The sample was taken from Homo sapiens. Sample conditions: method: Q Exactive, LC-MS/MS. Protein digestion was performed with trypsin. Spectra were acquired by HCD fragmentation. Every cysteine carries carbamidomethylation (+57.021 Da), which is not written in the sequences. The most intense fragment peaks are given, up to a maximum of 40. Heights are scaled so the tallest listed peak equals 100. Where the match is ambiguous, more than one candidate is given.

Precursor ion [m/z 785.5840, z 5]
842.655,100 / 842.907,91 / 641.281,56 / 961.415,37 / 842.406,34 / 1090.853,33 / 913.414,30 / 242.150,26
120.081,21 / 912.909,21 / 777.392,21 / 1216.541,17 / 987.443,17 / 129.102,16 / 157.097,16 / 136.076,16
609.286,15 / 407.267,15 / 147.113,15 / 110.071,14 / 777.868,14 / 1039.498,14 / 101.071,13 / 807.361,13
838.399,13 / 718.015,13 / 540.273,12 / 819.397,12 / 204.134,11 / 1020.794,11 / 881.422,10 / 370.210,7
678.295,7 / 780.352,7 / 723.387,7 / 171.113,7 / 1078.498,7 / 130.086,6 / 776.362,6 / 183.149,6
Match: AGLQTSPPIVPLDRETQAQPPDGDHSPGN(deam)HEQSYVGK (confidence 40%); or AGLQTSPPIVPLDRETQAQPPDGDHSPGNHEQ(deam)SYVGK (confidence 20%)
Ions assigned for the leading candidate: a2 (101.071), imm(H) (110.071), y1-H2O (129.102), y1-NH3 (130.086), imm(Y) (136.076), y1 (147.113), y2 (204.134), b3 (242.150), b4 (370.210), int PPIV (407.267), b6-H2O (540.273), y18³⁺ (641.281), y17²⁺ (912.909), y17²⁺ iso1 (913.414), y18²⁺ (961.415), y27³⁺ (987.443), y11 (1216.541)